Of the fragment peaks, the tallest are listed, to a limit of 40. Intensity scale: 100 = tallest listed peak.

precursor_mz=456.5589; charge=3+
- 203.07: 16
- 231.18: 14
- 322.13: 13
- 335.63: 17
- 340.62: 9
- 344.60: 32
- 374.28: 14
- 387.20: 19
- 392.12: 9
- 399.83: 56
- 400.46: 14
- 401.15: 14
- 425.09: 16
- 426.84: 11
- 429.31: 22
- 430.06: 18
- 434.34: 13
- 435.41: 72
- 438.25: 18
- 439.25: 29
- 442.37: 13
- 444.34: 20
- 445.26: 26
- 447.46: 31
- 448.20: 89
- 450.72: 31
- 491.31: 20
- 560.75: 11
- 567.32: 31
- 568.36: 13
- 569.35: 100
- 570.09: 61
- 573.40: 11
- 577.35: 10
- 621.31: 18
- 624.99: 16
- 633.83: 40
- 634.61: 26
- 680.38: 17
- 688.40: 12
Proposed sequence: TERPGM[Oxidation]LDFTGK (confidence 0.98)
Mods: oxidation on M6 | Backbone bonds with an ion: 5 of 11 | Organism: Homo sapiens | Observed mass: 1366.655 Da | Peptide ends: one end was not made by the enzyme | Order not fixed by the main ion series: P4-M6, D8-K12
Peak identities:
m/z 567.32: y5
m/z 680.38: y6 +L
m/z 340.62: y6^2+
m/z 491.31: y9^2+ +PGM[Oxidation]
m/z 569.35: y10^2+ +R
m/z 633.83: y11^2+ +E
m/z 231.18: b2 +TE
m/z 387.20: b3 +R
m/z 688.40: b6 +PGM[Oxidation]
m/z 344.60: b6^2+
m/z 401.15: b7^2+ +L
m/z 203.07: a2
m/z 450.72: parent-18^3+
m/z 568.36: y5 13C

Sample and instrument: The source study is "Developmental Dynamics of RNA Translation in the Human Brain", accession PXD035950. The specimen is from Homo sapiens. Sample conditions: material: neurons. The peptides result from digestion with trypsin. Acquisition: CID on LTQ Orbitrap Velos. Fragment m/z values are accurate only to about 0.5.